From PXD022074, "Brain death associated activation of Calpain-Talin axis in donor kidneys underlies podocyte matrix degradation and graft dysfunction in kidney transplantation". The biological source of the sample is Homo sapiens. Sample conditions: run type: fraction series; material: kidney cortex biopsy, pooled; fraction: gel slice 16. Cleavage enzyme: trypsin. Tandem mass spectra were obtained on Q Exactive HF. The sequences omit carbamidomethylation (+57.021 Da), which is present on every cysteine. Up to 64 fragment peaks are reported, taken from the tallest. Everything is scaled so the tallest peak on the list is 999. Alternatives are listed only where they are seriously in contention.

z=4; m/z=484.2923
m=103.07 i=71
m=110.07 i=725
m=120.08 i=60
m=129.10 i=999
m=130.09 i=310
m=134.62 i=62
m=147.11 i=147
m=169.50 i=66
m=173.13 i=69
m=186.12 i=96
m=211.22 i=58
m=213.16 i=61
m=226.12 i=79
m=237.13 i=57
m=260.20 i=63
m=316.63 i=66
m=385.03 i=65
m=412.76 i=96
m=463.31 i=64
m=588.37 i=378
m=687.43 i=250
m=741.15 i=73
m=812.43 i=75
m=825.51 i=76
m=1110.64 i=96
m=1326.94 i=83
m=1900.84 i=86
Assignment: GKDKLDQVIIHVGALSLK
Match confidence: 90%
Formula: C87H152N24O25; Calculated mass: 1933.1360 Da; Precursor error: +2.1 ppm; Matched intensity: 74%; Backbone bonds with an ion: 6 of 17; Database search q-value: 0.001; Source protein: N-acetylneuraminate lyase (NPL, Q9BXD5); Location: 74-91; Taxon: Homo sapiens; Observed mass: 1933.140 Da
What each peak is: 129.10 y1-H2O; 110.07 imm(H); 588.37 y6; 130.09 y1-NH3; 687.43 y7; 147.11 y1; 1110.64 b10; 186.12 b2; 412.76 y8++; 260.20 y2; 237.13 internal HV